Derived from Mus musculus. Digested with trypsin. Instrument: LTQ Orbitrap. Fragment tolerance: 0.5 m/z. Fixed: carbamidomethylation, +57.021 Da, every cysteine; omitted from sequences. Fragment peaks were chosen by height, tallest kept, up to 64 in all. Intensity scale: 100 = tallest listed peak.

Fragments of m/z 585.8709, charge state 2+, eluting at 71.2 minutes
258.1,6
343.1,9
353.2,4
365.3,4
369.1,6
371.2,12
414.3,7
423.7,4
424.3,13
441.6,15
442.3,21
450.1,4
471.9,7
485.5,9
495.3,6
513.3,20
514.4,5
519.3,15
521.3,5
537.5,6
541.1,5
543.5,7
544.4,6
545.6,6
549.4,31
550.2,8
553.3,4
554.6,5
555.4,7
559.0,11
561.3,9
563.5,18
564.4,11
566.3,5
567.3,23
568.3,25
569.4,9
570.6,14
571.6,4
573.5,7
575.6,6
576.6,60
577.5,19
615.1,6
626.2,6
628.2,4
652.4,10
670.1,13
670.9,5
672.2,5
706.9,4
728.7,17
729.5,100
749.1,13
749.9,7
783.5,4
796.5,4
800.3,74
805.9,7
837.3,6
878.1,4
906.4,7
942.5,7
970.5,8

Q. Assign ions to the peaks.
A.
519.3 y4
729.5 y6 +PL
365.3 y6²⁺
800.3 y7 +A
970.5 y9 +GI
258.1 b3 +SLG
371.2 b4 +I
442.3 b5 +A
652.4 b7 +PL
783.5 y7-NH3
353.2 b4-H2O
424.3 b5-H2O
521.3 b6-H2O
414.3 a5
576.6 prec-H2O²⁺

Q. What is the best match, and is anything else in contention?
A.
1. SLGIAPLPLQR(+6.02), 99%

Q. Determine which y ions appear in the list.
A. y4, y6, y7 and y9.

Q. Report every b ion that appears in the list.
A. b3, b4, b5 and b7.